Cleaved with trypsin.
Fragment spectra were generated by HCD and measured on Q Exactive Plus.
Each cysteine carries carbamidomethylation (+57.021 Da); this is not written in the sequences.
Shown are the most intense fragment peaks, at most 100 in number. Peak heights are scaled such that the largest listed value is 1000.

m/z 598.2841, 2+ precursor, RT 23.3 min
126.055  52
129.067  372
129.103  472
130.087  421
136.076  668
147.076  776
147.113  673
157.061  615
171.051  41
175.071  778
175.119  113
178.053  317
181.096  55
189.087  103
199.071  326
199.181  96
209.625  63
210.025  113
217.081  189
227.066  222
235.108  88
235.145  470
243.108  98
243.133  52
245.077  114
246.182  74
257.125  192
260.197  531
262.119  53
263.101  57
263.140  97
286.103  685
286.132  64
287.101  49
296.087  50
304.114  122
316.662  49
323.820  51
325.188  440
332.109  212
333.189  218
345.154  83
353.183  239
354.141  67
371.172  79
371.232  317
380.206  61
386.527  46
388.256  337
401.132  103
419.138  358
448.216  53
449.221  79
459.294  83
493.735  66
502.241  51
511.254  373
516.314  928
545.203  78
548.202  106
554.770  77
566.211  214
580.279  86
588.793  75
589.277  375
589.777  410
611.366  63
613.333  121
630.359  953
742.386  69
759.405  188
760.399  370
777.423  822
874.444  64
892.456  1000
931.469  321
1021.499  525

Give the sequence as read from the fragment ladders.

The precursor ion at m/z 598.2841 carries charge 2+, so its neutral mass is 1194.554 Da.

The y ladder begins at 19.018 (water plus a proton) and is read from the C-terminus:
y1 147.113: +128.095 = K
y2 260.197: +113.084 = L/I
y3 388.256: +128.059 = Q
y4 459.294: +71.038 = A
y5 516.314: +57.020 = G
y6 630.359: +114.045 = N
y7 777.423: +147.064 = F
y8 892.456: +115.033 = D
y9 1021.499: +129.043 = E
Gap between the last y ion and the whole peptide (MH+): 174.06 = tentatively S + S

b series read N-terminus first; origin at a proton (1.007):
b2 175.071: +174.064 = tentatively S + S
b3 304.114: +129.043 = E
b4 419.138: +115.024 = D
b5 566.211: +147.073 = F

From these steps alone: <gap 174.064>EDFNGAQLK. Mass does not tell L from I, so L stands for either.

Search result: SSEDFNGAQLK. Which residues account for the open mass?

174.064 = SS (calculated 174.064)
Its calculated mass is 1194.552 Da, and the precursor gives 1194.554.

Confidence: near certain, 99%
Peak annotations: {"892.456": "y8", "630.359": "y6", "516.314": "y5", "777.423": "y7", "175.071": "b2", "147.076": "a2", "286.103": "b3-H2O", "147.113": "y1", "157.061": "b2-H2O", "260.197": "y2", "1021.499": "y9", "129.103": "y1-H2O", "130.087": "y1-NH3", "589.777": "precursor-NH3++", "589.277": "precursor-H2O++", "511.254": "y9++", "129.067": "internal-GA", "760.399": "y7-NH3", "419.138": "b4", "388.256": "y3", "199.071": "internal-SE-H2O", "371.232": "y3-NH3", "227.066": "internal-ED-H2O", "566.211": "b5", "332.109": "internal-SED", "257.125": "internal-GAQ", "217.081": "internal-SE", "304.114": "b3", "613.333": "y6-NH3", "245.077": "internal-ED", "548.202": "b5-H2O", "189.087": "internal-SE-CO", "401.132": "b4-H2O", "243.108": "internal-NGA", "235.108": "internal-DF-CO", "459.294": "y4", "554.770": "y10++", "874.444": "y8-H2O", "263.101": "internal-DF", "262.119": "internal-FN", "502.241": "y9-H2O++"}